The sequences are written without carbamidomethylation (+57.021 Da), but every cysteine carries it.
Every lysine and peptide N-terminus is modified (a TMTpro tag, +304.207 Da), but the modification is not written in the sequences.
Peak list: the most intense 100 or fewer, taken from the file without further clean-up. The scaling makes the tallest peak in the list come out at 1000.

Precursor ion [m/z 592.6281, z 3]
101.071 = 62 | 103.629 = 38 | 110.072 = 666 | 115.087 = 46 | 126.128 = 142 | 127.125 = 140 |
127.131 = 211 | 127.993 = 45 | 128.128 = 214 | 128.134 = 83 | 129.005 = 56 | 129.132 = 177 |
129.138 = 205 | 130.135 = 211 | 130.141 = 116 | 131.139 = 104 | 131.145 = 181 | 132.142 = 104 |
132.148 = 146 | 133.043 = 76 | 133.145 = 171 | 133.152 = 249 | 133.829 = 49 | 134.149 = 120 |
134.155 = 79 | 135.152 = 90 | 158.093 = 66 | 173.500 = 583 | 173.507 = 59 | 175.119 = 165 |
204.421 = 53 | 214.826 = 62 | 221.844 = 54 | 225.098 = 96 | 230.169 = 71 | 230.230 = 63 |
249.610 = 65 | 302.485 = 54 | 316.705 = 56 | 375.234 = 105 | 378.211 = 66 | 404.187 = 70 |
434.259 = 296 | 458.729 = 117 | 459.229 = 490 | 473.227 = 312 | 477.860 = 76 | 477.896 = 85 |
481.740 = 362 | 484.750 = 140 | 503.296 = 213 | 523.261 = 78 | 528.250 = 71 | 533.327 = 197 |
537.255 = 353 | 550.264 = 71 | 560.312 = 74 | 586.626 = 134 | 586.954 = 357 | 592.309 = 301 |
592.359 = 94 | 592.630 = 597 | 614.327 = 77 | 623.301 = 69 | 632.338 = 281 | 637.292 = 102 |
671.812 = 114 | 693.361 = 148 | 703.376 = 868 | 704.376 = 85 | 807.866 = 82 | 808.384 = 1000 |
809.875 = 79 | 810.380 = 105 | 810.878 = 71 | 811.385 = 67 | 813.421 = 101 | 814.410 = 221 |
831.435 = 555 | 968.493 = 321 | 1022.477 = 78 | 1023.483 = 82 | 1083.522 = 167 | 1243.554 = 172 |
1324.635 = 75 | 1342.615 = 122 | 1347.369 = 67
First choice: EVCDHQAEQLSR (prob. 0.99)
Chemical formula: C66[13C]7H119N21[15N]2O26S
Monoisotopic mass: 1774.8593 Da
Mass error: +1.8 ppm
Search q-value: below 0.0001
Protein: Cytospin-B (Specc1, Q5SXY1)
Organism: Mus musculus
Residues the ladder does not order: L10-S11
Fragment matches: 175.119: y1; 375.234: y3; 503.296: y4; 632.338: y5; 703.376: y6; 831.435: y7; 968.493: y8; 484.750: y8++; 1083.522: y9; 1243.554: y10; 1342.615: y11; 671.812: y11++; 434.259: b1; 533.327: b2; 693.361: b3; 808.384: b4; 473.227: b5++; 537.255: b6++; 637.292: b8++; 158.093: y1-NH3; 614.327: y5-H2O; 813.421: y7-H2O; 814.410: y7-NH3; 528.250: b6-H2O++; 586.626: precursor-H2O+++; 586.954: precursor-NH3+++; 592.630: precursor+++; 101.071: Imm-Q; 110.072: Imm-H; 133.043: Imm-C(cam); 126.128: tag reporter; 127.125: tag reporter; 127.131: tag reporter; 128.128: tag reporter; 128.134: tag reporter; 129.132: tag reporter; 129.138: tag reporter; 130.135: tag reporter; 130.141: tag reporter; 131.139: tag reporter; 131.145: tag reporter; 132.142: tag reporter; 132.148: tag reporter; 133.145: tag reporter; 133.152: tag reporter; 134.149: tag reporter; 134.155: tag reporter; 135.152: tag reporter; 704.376: y6 iso1

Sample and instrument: Organism(s): Mus musculus. Protease for the digest: trypsin. Recorded with HCD fragmentation (instrument: Orbitrap Fusion).